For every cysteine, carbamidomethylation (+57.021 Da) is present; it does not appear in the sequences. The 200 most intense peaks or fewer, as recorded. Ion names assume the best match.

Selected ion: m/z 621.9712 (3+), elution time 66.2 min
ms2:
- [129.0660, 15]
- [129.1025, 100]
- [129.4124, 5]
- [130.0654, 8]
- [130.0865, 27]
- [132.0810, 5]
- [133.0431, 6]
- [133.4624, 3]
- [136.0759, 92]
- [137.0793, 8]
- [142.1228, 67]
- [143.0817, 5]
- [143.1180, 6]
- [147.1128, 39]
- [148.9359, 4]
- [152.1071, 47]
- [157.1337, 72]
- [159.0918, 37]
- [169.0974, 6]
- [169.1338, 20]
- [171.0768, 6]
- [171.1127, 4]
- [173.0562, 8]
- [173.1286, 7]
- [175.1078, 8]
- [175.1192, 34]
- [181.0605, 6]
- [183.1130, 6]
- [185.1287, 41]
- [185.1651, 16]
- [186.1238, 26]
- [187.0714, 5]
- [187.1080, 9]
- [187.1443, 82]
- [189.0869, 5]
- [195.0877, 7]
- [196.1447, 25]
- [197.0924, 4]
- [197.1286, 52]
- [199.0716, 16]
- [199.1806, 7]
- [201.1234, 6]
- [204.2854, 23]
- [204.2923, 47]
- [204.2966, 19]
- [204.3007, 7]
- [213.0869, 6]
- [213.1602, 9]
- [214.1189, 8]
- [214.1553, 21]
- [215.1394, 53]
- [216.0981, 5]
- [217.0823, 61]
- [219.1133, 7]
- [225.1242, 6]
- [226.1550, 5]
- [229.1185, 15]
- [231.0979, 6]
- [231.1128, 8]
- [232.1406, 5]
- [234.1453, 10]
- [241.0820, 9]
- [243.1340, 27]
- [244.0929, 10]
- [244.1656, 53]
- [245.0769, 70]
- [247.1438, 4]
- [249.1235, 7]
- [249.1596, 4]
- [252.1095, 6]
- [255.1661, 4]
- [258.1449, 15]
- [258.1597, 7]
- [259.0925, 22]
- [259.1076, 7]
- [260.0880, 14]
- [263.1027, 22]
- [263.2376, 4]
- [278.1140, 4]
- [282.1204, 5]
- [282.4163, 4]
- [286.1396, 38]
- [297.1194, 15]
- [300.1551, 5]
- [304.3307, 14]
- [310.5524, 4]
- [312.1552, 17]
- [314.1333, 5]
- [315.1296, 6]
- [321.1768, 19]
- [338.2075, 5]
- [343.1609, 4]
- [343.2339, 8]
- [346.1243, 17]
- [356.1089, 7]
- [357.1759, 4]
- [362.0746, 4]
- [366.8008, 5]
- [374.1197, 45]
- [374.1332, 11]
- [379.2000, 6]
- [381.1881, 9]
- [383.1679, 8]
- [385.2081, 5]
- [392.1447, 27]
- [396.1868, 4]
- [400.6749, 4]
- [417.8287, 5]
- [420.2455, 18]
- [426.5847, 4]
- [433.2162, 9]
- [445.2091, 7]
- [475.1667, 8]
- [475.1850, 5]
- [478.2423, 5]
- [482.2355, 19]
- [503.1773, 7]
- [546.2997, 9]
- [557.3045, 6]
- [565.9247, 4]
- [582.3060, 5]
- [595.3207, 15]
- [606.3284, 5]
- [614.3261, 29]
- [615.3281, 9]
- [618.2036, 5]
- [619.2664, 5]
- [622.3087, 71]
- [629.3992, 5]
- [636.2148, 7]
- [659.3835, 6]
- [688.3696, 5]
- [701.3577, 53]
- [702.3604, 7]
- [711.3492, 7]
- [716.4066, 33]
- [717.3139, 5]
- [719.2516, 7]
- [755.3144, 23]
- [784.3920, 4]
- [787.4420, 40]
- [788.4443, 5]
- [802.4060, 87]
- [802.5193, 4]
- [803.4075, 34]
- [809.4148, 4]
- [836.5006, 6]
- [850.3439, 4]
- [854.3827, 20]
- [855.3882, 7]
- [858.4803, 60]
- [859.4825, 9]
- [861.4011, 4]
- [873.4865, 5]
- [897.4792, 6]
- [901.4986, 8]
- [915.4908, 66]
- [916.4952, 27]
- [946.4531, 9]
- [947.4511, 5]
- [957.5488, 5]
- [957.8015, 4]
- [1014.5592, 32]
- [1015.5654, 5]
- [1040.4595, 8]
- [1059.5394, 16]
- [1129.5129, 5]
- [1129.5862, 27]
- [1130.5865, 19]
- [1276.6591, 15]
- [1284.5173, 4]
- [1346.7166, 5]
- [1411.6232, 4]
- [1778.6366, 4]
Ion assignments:
ion	m/z
y1	147.1128
y2	234.1453
y3	321.1768
y4	420.2455
y5	557.3045
y6	614.3261
y7	701.3577
y8	802.4060
y9	915.4908
y10	1014.5592
y11	1129.5862
y12	1276.6591
b2	215.1394
b7	850.3439
y1-H2O	129.1025
y1-NH3	130.0865
y8-H2O	784.3920
y9-H2O	897.4792
b2-H2O	197.1286
b3-H2O	312.1552
b6-H2O	717.3139
a2	187.1443
int. SGH	282.1204
int. TDE	346.1243
int. DEE-H2O	356.1089
int. DEE	374.1197
int. EFD-H2O	374.1332
int. SGHV	381.1881
int. TSGH	383.1679
int. EFD	392.1447
int. TDEE	475.1667
y6 M+1	615.3281
y7 M+1	702.3604
y8 M+1	803.4075
y9 M+1	916.4952
y10 M+1	1015.5654
y11 M+1	1130.5865
Best match: LTDEEFDVLTSGHVSSK
Reliability: high, 99%
Mods: none
Elemental formula: C80H126N20O31
Calculated mass: 1862.8898 Da
Mass error: +1.1 ppm
Intensity explained: 35%
Cleavages seen: 13 of 16
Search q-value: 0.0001
Order not fixed by the main ion series: L1-T2, D3-E5
Probable second peptide in the scan: GDLVAAGILSGNR (2+, m/z 621.84): b2 173.0562, y1 175.1192, b3 286.1396, b4 385.2081, y4 433.2162, y5 546.2997, y6 659.3835, y7 716.4066, y8 787.4420, y9 858.4803, y10 957.5488

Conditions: The proteins underwent trypsin digestion. Which instrument? Q Exactive.